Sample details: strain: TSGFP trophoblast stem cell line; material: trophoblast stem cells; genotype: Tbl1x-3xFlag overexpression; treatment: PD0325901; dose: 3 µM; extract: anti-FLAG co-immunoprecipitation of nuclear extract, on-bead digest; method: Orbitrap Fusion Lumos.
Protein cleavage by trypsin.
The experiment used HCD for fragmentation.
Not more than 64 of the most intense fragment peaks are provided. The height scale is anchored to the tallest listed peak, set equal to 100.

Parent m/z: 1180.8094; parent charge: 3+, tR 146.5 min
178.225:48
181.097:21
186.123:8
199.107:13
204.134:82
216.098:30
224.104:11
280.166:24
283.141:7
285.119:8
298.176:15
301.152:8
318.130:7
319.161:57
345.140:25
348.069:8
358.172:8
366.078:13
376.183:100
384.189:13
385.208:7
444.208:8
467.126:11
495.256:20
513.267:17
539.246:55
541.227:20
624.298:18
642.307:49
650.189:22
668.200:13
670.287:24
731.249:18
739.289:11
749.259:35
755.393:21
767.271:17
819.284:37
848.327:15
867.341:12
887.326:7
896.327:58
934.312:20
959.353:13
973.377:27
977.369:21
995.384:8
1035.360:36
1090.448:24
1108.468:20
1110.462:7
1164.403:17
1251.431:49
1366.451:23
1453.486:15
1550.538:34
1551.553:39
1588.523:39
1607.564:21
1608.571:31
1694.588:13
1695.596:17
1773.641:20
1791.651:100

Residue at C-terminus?
K = lysine.

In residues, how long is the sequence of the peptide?
A total of 34 residues.

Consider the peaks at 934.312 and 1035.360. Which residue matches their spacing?
Observed 101.048, residue mass 101.048, matched to threonine (T).

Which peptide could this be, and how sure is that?
- C(mmts)SETGGSVVELPTVSQEPSGPSDSETDC(mmts)MYGN(deam)GK - confident

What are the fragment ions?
{"181.097": "int(PT-H2O)", "186.123": "y2-H2O", "199.107": "int(PT)", "204.134": "y2", "216.098": "int(SQ)", "280.166": "int(PTV-H2O)", "298.176": "int(PTV)", "301.152": "y3-H2O", "318.130": "int(SET)", "319.161": "y3", "345.140": "int(SQE)", "348.069": "b3-H2O", "358.172": "y4-H2O", "366.078": "b3", "376.183": "y4", "385.208": "int(PTVS)", "444.208": "int(VSQE)", "467.126": "b4", "513.267": "int(PTVSQ)", "539.246": "y5", "541.227": "int(PSGPSD)", "642.307": "int(PTVSQE)", "650.189": "b7-H2O", "668.200": "b7", "670.287": "y6", "749.259": "b8-H2O", "767.271": "b8", "819.284": "y7", "848.327": "b9-H2O", "887.326": "y17-H2O++", "896.327": "y17++", "934.312": "y8", "977.369": "b10-H2O", "995.384": "b10", "1035.360": "y9", "1090.448": "b11-H2O", "1108.468": "b11", "1164.403": "y10", "1251.431": "y11", "1366.451": "y12", "1453.486": "y13", "1550.538": "y14", "1551.553": "y14 iso1", "1607.564": "y15", "1608.571": "y15 iso1", "1694.588": "y16", "1695.596": "y16 iso1", "1773.641": "y17-H2O", "1791.651": "y17"}

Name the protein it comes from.
Plasminogen (Plg, P20918), residues 454 to 487.

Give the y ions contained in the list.
y2, y3, y4, y5, y6, y7, y8, y9, y10, y11, y12, y13, y14, y15, y16 and y17.

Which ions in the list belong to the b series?
b3, b4, b7, b8, b10 and b11.